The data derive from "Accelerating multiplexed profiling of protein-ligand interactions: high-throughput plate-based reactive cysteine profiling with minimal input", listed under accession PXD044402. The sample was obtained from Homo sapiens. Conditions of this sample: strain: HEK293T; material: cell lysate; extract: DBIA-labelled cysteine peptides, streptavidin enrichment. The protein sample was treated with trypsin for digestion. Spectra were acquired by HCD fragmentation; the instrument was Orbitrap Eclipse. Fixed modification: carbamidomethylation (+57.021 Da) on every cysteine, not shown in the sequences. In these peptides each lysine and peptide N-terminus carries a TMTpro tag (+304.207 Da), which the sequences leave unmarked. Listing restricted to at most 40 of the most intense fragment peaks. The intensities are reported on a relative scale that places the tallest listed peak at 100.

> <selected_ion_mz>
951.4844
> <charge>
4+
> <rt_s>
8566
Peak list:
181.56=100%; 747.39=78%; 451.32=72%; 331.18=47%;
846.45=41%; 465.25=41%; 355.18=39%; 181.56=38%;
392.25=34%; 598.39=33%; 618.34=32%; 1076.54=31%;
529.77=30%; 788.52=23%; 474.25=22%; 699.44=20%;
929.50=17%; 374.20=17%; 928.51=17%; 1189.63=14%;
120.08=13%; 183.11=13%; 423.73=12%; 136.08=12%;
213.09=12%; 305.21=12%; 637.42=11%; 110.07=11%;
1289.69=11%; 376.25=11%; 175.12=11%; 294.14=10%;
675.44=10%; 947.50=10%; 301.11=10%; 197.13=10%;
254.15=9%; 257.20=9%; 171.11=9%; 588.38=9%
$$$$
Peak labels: y1 +K at 451.32, y2 +F at 598.39, y3 +T at 699.44, y5 +ND at 928.51, b1 +S at 392.25, b3 +PE at 618.34, b4 +E at 747.39, b5 +V at 846.45, b6 +T at 947.50, b7 +E at 1076.54, b8 +L at 1189.63, b6-H2O at 929.50, internal GL at 171.11, internal NGE at 301.11, imm. F at 120.08, intact tag at 305.21
First choice: SPEEVTELVLDNCLCVNGEIEGLNDTFK
Est. probability: 0.90
PTMs: only the fixed ones; Chemical formula: C151[13C]14H266N36[15N]4O57S2; Error: +3.9 ppm; Share of listed intensity explained: 46%; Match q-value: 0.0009; Source protein: Acidic leucine-rich nuclear phosphoprotein 32 family member E (ANP32E, Q9BTT0); Taxon: Homo sapiens; Residues the ladder does not order: P2-E3, V9-L23, N24-D25